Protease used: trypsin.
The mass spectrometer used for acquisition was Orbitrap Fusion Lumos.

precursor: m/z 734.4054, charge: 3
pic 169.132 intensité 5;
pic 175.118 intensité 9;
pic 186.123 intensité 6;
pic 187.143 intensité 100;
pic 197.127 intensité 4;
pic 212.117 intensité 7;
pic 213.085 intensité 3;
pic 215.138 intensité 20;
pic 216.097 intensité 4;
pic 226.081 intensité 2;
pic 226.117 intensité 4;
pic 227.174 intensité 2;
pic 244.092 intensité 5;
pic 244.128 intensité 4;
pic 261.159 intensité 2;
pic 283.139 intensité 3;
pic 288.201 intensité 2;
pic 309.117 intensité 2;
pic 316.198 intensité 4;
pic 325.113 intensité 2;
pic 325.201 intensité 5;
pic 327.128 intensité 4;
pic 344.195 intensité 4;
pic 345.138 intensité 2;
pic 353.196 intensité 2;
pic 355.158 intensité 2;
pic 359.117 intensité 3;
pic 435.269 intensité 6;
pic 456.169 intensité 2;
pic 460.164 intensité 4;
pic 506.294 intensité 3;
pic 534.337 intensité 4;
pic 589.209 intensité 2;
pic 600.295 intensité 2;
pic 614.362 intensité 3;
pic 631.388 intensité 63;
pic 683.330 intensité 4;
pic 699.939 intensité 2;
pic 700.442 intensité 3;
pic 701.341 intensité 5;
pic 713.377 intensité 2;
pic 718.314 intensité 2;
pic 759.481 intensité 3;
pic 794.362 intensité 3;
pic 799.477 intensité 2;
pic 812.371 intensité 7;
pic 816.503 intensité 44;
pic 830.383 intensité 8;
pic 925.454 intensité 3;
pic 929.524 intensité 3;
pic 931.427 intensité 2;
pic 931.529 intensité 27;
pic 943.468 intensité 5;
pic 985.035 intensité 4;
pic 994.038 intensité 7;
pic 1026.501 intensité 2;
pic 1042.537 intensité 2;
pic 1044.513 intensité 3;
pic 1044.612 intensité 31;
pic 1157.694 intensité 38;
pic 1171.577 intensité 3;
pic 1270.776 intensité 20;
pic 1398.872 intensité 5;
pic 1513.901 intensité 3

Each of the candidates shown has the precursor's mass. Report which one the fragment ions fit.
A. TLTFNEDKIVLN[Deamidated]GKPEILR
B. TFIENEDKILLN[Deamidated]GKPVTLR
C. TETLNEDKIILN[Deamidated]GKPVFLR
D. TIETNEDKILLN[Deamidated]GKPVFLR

D.

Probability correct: 0.99
Peaks accounted for: 175.12 -> y1; 288.20 -> y2; 435.27 -> y3; 534.34 -> y4; 631.39 -> y5; 316.20 -> y5++; 759.48 -> y6; 816.50 -> y7; 931.53 -> y8; 1044.61 -> y9; 1157.69 -> y10; 1270.78 -> y11; 1398.87 -> y12; 699.94 -> y12++; 1513.90 -> y13; 929.52 -> y16++; 994.04 -> y17++; 215.14 -> b2; 931.43 -> b8; 1044.51 -> b9; 614.36 -> y5-NH3; 799.48 -> y7-NH3; 985.04 -> y17-H2O++; 197.13 -> b2-H2O; 1026.50 -> b9-H2O; 187.14 -> a2; 186.12 -> internal GK; 216.10 -> internal TN; 226.08 -> internal NE-H2O; 227.17 -> internal IL; 244.09 -> internal NE; 244.13 -> internal DK; 261.16 -> internal FL; 327.13 -> internal ETN-H2O; 344.20 -> internal PVF; 345.14 -> internal ETN; 359.12 -> internal NED; 460.16 -> internal TNED; 700.44 -> y12++ isotope